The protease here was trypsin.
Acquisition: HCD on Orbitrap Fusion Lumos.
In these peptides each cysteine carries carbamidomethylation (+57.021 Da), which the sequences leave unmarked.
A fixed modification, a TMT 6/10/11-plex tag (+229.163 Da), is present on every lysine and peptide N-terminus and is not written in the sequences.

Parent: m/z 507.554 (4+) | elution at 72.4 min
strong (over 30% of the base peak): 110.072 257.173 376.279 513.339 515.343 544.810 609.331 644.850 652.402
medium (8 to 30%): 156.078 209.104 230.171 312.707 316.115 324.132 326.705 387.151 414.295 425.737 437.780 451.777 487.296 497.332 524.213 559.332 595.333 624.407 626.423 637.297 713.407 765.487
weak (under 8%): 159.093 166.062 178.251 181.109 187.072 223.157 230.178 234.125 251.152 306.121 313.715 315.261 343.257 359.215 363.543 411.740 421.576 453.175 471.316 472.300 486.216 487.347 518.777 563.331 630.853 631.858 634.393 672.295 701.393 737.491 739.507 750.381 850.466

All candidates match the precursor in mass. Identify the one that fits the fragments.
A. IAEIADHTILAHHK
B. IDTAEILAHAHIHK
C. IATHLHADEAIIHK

Pick C, IATHLHADEAIIHK. Looking at matched b and y ions, we get 5 for A, 8 for B and 22 for C.

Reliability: 99%
Fragment ions: 110.072 is immonium H, 181.109 is HA-CO internal, 187.072 is AD internal, 209.104 is HA internal, 223.157 is HL-CO internal, 230.171 is tag ion, 251.152 is HL internal, 257.173 is y2^2+, 313.715 is y3^2+, 315.261 is a1, 316.115 is ADE internal, 324.132 is HAD internal, 326.705 is b4^2+, 343.257 is b1, 363.543 is b8^3+, 376.279 is y1, 387.151 is ADEA internal, 414.295 is b2, 421.576 is y9^3+, 451.777 is b6^2+, 453.175 is HADE internal, 487.296 is b7^2+, 487.347 is a3, 497.332 is b3-H2O, 513.339 is y2, 515.343 is b3, 544.810 is b8^2+, 563.331 is y8^2+, 609.331 is b9^2+, 624.407 is a4, 626.423 is y3, 631.858 is y9^2+, 634.393 is b4-H2O, 644.850 is b10^2+, 652.402 is b4, 701.393 is b11^2+, 737.491 is a5, 739.507 is y4, 765.487 is b5